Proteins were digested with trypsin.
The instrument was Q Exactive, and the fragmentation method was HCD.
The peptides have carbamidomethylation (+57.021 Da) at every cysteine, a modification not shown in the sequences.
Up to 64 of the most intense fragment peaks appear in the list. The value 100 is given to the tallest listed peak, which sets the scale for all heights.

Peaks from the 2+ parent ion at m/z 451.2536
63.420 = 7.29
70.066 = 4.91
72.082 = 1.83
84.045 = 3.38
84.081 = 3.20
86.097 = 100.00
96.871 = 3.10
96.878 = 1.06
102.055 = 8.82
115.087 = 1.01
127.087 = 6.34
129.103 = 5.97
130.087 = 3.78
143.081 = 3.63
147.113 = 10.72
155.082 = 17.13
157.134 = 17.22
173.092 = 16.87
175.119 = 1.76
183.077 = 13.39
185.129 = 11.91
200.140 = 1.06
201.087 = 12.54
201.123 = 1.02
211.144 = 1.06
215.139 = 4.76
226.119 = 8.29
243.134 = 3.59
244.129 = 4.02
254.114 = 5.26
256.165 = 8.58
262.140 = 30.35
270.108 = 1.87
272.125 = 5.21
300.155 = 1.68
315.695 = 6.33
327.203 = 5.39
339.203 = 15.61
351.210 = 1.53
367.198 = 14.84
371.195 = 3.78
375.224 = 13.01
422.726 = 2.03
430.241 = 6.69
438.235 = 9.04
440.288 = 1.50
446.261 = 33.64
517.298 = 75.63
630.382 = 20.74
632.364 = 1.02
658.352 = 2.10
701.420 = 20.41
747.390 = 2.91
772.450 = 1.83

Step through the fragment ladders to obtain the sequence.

Neutral precursor mass: 900.493 Da, from m/z 451.2536 at charge 2+.

We read the y series from the C-terminus, starting from water plus a proton (19.018):
y1 147.113: +128.095 = K
y2 262.140: +115.027 = D
y3 375.224: +113.084 = L/I
y4 446.261: +71.037 = A
y5 517.298: +71.037 = A
y6 630.382: +113.084 = L/I
y7 701.420: +71.038 = A
y8 772.450: +71.030 = A
Delta (MH+ - last y): 129.05 = E

Here is the b series, read from the N-terminus and starting from a proton (1.007):
b2 201.087: +200.080 = a gap, perhaps A + E
b3 272.125: +71.038 = A

Answer: the peptide is EAALAAIDK, with calculated mass 900.492 Da. The steps do not tell L from I, so the letters chosen there are not shown by the ladders.

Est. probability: 99%
Annotation: 84.045: imm. E-H2O; 84.081: imm. K-NH3; 86.097: imm. L/I; 102.055: a1; 115.087: internal-AA-CO; 129.103: y1-H2O; 130.087: y1-NH3; 143.081: internal-AA; 147.113: y1; 157.134: internal-AL-CO; 173.092: a2; 183.077: b2-H2O; 185.129: internal-AL; 201.087: b2; 244.129: a3; 254.114: b3-H2O; 256.165: internal-AAL; 262.140: y2; 272.125: b3; 300.155: internal-AID; 315.695: y6++; 327.203: internal-AALA; 351.210: y7++; 367.198: b4-H2O; 371.195: internal-AAID; 375.224: y3; 438.235: b5-H2O; 446.261: y4; 517.298: y5; 630.382: y6; 701.420: y7; 772.450: y8